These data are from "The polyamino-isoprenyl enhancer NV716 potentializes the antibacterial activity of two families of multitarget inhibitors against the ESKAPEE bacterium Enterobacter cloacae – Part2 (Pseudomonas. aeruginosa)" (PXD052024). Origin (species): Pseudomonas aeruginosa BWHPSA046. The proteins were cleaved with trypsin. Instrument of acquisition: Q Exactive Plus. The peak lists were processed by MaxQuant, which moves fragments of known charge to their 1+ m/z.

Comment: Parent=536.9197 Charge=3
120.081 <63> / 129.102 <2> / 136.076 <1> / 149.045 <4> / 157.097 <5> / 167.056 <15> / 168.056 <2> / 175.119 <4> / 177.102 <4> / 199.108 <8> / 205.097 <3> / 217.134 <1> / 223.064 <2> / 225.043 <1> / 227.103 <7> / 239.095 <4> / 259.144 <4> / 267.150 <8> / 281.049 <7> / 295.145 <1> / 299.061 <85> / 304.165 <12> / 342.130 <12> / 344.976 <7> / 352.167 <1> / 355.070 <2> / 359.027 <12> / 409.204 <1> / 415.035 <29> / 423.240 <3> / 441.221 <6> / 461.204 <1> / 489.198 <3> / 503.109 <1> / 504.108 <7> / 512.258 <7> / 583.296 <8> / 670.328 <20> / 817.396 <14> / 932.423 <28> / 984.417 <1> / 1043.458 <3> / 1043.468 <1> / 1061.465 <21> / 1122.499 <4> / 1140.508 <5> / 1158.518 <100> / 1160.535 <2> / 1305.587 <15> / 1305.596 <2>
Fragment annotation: y1 = 175.119, y3 = 441.221, y4 = 512.258, y5 = 583.296, y6 = 670.328, y7 = 817.396, y7++ = 409.204, y8 = 932.423, y9 = 1061.465, y10 = 1158.518, b2 = 157.097, b3 = 304.165, b12 = 1305.587, y9-H2O = 1043.458, y10-H2O = 1140.508, a2 = 129.102, int GF-CO = 177.102, int PE-CO = 199.108, int GF = 205.097, int PE = 227.103, int FF-CO = 267.150, int FF = 295.145, int PED = 342.130, int GFF = 352.167, int FPED = 489.198, imm. F = 120.081
Putative peptide: VGFFPEDFSAAHER
Match probability: 99%
Modified residues: none
Error: +0.3 ppm
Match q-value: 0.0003
Measured neutral mass: 1607.737 Da
Residues whose order the peaks leave open: V1-G2